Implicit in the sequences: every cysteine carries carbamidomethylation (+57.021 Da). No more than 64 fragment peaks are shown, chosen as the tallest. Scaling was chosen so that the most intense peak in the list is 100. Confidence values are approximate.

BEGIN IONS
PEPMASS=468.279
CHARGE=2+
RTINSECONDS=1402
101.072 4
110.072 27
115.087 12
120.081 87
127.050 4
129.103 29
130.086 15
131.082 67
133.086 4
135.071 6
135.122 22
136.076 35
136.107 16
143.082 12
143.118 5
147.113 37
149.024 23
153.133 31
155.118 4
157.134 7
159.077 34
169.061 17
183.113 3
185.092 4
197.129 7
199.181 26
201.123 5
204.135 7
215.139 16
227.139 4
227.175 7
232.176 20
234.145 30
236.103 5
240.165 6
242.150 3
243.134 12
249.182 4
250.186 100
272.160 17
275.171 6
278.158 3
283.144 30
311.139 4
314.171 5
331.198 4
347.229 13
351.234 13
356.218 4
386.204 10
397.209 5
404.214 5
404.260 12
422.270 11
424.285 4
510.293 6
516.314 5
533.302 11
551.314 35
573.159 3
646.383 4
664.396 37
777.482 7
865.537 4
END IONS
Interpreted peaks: a2 at 131.082, y1-H2O at 135.122, y1-NH3 at 136.107, y1 at 153.133, b2 at 159.077, y2-H2O at 232.176, y2 at 250.186, b3 at 272.160, int(LEA) at 314.171, y3 at 351.234, int(ILE) at 356.218, y4-H2O at 404.260, y4 at 422.270, y5-H2O at 533.302, y5 at 551.314, y6-H2O at 646.383, y6 at 664.396, y7 at 777.482
Possible sequences: {"SAILEATPK(+6)": "high, 99%"}
Molecular formula: C35[13C]6H72N10O14
Bonds covered: 7 of 8
Protein: Ribosome-binding protein 1 (Rrbp1, Q99PL5)
Protein's organism: Mus musculus
Observed mass: 934.543 Da
Order not fixed by the main ion series: S1-A2

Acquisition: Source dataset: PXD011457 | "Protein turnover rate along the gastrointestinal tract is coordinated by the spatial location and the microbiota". Organism: Mus musculus. Sample conditions: treatment: germ-free. Cleaved with trypsin. Peptides were fragmented with HCD.